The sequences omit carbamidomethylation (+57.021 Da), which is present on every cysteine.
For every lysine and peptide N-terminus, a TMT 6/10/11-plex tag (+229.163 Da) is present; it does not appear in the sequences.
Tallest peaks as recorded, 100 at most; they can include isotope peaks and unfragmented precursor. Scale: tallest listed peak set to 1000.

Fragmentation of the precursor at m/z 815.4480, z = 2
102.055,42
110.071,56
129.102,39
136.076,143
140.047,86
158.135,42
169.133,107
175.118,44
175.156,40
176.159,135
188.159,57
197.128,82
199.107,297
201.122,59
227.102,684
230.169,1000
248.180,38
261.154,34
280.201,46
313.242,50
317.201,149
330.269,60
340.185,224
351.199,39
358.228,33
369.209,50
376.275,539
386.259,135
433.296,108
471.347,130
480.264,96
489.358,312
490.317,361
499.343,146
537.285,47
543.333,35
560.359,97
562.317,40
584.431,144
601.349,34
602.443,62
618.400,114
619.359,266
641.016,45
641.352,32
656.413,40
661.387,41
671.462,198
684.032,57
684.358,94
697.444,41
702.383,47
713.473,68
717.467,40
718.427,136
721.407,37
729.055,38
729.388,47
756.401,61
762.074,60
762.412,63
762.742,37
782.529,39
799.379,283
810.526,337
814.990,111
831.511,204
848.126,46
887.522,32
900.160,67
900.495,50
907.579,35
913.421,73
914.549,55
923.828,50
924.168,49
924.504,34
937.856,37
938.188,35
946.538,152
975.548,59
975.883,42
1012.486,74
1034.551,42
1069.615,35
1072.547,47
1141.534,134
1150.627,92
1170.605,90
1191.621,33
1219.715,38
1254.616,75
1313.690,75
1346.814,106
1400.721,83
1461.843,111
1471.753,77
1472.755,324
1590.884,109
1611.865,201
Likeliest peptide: SYGFDNVELK, probability 0.99
PTMs: only the fixed ones
Calculated mass: 1628.8816 Da
Precursor error: -0.1 ppm
Matched intensity: 35%
Bond coverage: 9 of 9
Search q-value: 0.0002
Species: Nematostella vectensis
Measured neutral mass: 1628.881 Da
Stretches of unproven order: none
Explained peaks:
m/z 230.17: intact tag
m/z 376.28: y1
m/z 489.36: y2
m/z 799.38: b5
m/z 831.51: y5
m/z 946.54: y6
m/z 317.20: b1
m/z 136.08: Y immonium
m/z 1141.53: b8
m/z 471.35: y2-H2O
m/z 618.40: y3
m/z 480.26: b2
m/z 684.36: b4
m/z 1150.63: y8
m/z 1254.62: b9
m/z 1313.69: y9
m/z 1012.49: b7
m/z 913.42: b6
m/z 537.29: b3
m/z 102.06: E immonium
m/z 717.47: y4

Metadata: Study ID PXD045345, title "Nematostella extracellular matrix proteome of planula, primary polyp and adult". Origin (species): Nematostella vectensis. Protease: trypsin. Measured on Q Exactive.